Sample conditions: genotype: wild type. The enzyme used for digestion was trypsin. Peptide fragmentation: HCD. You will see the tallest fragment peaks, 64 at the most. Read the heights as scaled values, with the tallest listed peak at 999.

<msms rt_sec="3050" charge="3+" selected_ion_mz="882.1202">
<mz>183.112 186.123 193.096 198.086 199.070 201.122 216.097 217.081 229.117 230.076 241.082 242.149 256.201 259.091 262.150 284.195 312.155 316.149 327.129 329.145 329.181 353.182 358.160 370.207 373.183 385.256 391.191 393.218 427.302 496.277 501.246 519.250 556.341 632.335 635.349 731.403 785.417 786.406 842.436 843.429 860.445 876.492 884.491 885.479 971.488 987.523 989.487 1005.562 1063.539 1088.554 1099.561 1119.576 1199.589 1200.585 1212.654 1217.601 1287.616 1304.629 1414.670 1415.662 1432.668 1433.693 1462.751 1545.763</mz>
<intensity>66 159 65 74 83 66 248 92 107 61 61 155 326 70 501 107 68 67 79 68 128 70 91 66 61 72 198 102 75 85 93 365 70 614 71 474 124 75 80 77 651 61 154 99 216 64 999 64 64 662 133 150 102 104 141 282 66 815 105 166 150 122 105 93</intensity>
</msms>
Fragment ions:
262.150: y2 +SR
391.191: y3 +E
519.250: y4 +Q
632.335: y5 +I
731.403: y6 +V
860.445: y7 +E
989.487: y8 +E
1088.554: y9 +V
1217.601: y10 +E
1304.629: y11 +S
1545.763: y13 +LQ
186.123: b1 +[+57.0215]-K
427.302: b3 +KL
556.341: b4 +E
785.417: b6 +ND
1099.561: b9 +VSQ
1212.654: b10 +L
1063.539: b18++
373.183: y3-H2O
501.246: y4-H2O
842.436: y7-H2O
1199.589: y10-H2O
1414.670: y12-H2O
1415.662: y12-NH3
198.086: int(SQ-H2O)
199.070: int(SE-H2O)
201.122: int(EV-CO)
216.097: int(SQ)
217.081: int(SE)
229.117: int(EV)
230.076: int(ND)
241.082: int(EE-H2O)
242.149: int(QL)
259.091: int(EE)
316.149: int(SEV)
329.145: int(NDV)
329.181: int(SQL)
358.160: int(EVE)
370.207: int(QLQ)
1200.585: y10-H2O isotope
Possible peptides:
  [+57.0215]-KKLENDVSQLQSEVEEVIQESR | 0.90
PTMs: carbamidomethylation on the N-terminus; Formula: C110H186N32O43; Theoretical neutral mass: 2643.3352 Da; Measured neutral mass: 2643.339 Da